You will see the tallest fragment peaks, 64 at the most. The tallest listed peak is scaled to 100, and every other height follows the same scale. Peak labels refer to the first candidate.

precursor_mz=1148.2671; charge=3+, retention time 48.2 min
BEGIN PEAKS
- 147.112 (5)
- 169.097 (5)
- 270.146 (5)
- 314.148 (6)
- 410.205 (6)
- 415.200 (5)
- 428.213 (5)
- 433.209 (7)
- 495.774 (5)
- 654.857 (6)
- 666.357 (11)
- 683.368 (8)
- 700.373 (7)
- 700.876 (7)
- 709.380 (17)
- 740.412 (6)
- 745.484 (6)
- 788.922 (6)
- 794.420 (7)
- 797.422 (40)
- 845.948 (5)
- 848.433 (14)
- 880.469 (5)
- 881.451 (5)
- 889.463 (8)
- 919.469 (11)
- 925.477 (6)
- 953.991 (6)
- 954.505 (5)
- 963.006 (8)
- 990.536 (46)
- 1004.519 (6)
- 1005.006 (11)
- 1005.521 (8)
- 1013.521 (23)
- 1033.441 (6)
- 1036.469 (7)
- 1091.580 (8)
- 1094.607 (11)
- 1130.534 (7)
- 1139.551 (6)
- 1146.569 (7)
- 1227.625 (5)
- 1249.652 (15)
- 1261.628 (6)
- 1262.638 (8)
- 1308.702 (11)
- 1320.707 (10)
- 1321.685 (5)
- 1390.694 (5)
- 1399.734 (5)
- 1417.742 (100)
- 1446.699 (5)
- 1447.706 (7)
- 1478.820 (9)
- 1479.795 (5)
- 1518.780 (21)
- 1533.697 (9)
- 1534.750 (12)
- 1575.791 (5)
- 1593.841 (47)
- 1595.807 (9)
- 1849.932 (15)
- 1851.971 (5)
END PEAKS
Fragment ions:
- y6, 666.36
- y7, 794.42
- y9, 990.54
- y9++, 495.77
- y10, 1091.58
- y12, 1249.65
- y13, 1320.71
- y14, 1417.74
- y14++, 709.38
- y15, 1518.78
- y18, 1849.93
- y18++, 925.48
- b6, 745.48
- b9, 1094.61
- b11, 1308.70
- b11++, 654.86
- b12++, 683.37
- b13, 1478.82
- b14, 1593.84
- b14++, 797.42
- b15++, 845.95
- b16++, 889.46
- b17++, 963.01
- b18++, 1013.52
- y14-H2O, 1399.73
- y14-H2O++, 700.37
- b16-H2O++, 880.47
- b17-H2O++, 953.99
- b18-H2O++, 1004.52
- b18-NH3++, 1005.01
- internal-PA, 169.10
- internal-TPA, 270.15
- internal-PATGT, 428.21
- internal-PSFT, 433.21
- y14-H2O++ isotope, 700.88
Candidates, best first:
1. KRPIHLSFDVDGLDPSFTPATGTPVQGGLTYR (prob. 99%)
PTMs: none
Precursor mass error: +3.3 ppm
Intensity explained: 73%
Bonds covered: 16 of 31
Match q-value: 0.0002
Protein: Arginase-1 (ARG1, Q2KJ64)
Measured neutral mass: 3441.779 Da
Order taken from the database: K1-L6, S7-D9, V10-D11, T21-G22, P24-V25, G27-R32

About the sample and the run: Taxon: Bos taurus. Sample conditions: strain: Holstein; material: rumen epithelium. Proteins were cut into peptides with trypsin. Acquisition: HCD on Q Exactive HF.